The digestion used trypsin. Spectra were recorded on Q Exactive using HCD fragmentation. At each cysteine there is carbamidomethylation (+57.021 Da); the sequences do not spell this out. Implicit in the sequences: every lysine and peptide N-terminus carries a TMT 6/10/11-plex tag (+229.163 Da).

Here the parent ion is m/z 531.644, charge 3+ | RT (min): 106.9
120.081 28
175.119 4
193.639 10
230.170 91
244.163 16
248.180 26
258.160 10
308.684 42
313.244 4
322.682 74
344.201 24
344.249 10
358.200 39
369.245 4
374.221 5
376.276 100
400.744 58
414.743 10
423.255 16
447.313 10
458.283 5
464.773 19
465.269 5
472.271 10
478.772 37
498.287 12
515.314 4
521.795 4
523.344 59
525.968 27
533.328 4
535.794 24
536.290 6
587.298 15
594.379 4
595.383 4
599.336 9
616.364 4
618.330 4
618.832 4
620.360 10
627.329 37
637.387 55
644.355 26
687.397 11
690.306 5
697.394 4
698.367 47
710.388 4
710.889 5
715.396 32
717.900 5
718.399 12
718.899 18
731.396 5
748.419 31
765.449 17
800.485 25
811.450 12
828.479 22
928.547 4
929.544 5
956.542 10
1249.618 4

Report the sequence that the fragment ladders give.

A precursor at m/z 531.644 with charge 3+ means a neutral mass of 1591.910 Da.

We read the y series from the C-terminus, starting from water plus a proton (19.018):
y1 376.276: +357.258 = K(+229.16)
y2 523.344: +147.068 = F
y3 637.387: +114.043 = N
y4 765.449: +128.062 = Q
Whole peptide (MH+) minus the last y ion: 827.47 = an unassigned stretch

With a proton (1.007) as the starting point, the b ladder from the N-terminus reads:
b2 515.314: +514.307 = possibly E + R, or V + W, after taking off the terminal +229.16
b3 644.355: +129.041 = E
b4 715.396: +71.041 = A
b5 828.479: +113.083 = L/I
b6 956.542: +128.063 = Q
(MH+ - H2O) less the final b ion: 618.36 = an unassigned stretch

Combined: <gap 514.307>EALQNFK. These steps give only the mass of each gap. I and L are not distinguished.

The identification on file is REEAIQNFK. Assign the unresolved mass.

[TMT6plex]-RE weighs 514.307, for the gap of 514.307.
Total: 1591.909 Da calculated, 1591.910 Da from the precursor.

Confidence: firm, 99%
Explained peaks: immonium F (120.08) | b1(2+) (193.64) | whole tag (230.17) | b2(2+) (258.16) | b3(2+) (322.68) | b4(2+) (358.20) | y1 (376.28) | b5(2+) (414.74) | b6(2+) (478.77) | b2-NH3 (498.29) | b2 (515.31) | y2 (523.34) | precursor-NH3(3+) (525.97) | b7(2+) (535.79) | a3 (616.36) | y3-NH3 (620.36) | b3-NH3 (627.33) | y3 (637.39) | b3 (644.36) | a4 (687.40) | b4-NH3 (698.37) | b4 (715.40) | y4-NH3 (748.42) | y4 (765.45) | a5 (800.49) | b5-NH3 (811.45) | b5 (828.48) | a6 (928.55) | a6 M+1 (929.54) | b6 (956.54)